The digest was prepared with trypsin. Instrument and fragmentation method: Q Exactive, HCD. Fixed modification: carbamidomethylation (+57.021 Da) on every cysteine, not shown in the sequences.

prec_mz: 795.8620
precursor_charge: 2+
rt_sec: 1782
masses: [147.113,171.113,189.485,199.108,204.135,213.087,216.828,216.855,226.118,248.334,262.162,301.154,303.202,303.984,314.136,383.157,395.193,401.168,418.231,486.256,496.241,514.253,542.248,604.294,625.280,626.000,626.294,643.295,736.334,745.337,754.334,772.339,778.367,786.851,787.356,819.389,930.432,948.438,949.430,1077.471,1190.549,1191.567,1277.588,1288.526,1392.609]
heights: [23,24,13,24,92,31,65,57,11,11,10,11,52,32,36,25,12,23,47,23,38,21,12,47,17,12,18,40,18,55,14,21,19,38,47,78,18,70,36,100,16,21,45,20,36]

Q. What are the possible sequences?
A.
- TPDSLEESQGEDVGK | 0.99

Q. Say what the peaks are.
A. 147.113 is y1; 204.135 is y2; 303.202 is y3; 418.231 is y4; 604.294 is y6; 819.389 is y8; 948.438 is y9; 1077.471 is y10; 1190.549 is y11; 1277.588 is y12; 1392.609 is y13; 745.337 is y14²⁺; 199.108 is b2; 314.136 is b3; 401.168 is b4; 514.253 is b5; 643.295 is b6; 772.339 is b7; 1288.526 is b12; 736.334 is y14-H2O²⁺; 383.157 is b4-H2O; 496.241 is b5-H2O; 625.280 is b6-H2O; 754.334 is b7-H2O; 171.113 is a2; 486.256 is a5; 786.851 is precursor-H2O²⁺; 787.356 is precursor-NH3²⁺; 213.087 is int PD; 542.248 is int PDSLE

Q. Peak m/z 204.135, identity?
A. The peak at m/z 204.135 belongs to y2, i.e. the last 2 residues (GK), charge 1+.

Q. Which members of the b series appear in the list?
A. b2, b3, b4, b5, b6, b7 and b12.